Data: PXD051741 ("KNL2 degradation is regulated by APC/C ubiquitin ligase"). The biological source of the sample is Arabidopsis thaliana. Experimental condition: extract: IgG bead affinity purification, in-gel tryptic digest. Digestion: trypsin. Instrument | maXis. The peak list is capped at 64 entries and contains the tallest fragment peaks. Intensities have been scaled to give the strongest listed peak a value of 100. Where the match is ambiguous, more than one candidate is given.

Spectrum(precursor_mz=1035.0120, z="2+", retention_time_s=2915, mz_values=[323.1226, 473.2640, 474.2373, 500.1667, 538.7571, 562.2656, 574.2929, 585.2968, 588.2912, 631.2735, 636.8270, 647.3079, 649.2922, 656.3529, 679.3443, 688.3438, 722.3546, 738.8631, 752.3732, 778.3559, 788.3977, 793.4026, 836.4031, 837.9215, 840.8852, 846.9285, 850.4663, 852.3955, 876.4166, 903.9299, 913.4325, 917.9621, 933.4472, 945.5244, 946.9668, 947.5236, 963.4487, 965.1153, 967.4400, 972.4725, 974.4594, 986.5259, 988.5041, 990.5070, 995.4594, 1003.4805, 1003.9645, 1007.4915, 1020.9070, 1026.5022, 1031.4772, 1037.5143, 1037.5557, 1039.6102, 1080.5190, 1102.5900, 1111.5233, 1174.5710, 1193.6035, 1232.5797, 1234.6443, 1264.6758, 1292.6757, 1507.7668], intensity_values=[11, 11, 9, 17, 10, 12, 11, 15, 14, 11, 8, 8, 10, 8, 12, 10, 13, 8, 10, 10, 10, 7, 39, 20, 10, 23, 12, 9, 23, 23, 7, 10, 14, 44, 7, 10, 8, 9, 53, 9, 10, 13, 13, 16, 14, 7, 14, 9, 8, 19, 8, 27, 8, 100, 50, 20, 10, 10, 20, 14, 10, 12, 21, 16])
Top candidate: GAANFTSQVIIMNHPGQIGN (90%)
Modifications: none
Chemical formula: C89H141N27O28S
Theoretical neutral mass: 2068.0160 Da
Mass error: -3.2 ppm
Share of listed intensity explained: 33%
Cleavages seen: 9 of 19
Cleavage: one end was not made by the enzyme
Order not shown by the fragments: G1-T6, P15-N20
Explained peaks:
m/z 562.27: b6
m/z 585.30: y6
m/z 631.27: b7-H2O
m/z 649.29: b7
m/z 722.35: y7
m/z 836.40: y8
m/z 876.42: b9
m/z 967.44: y9
m/z 972.47: b10-NH3
m/z 1026.50: precursor-NH3^2
m/z 1080.52: y10
m/z 1102.59: b11
m/z 1193.60: y11
m/z 1292.68: y12
m/z 1507.77: y14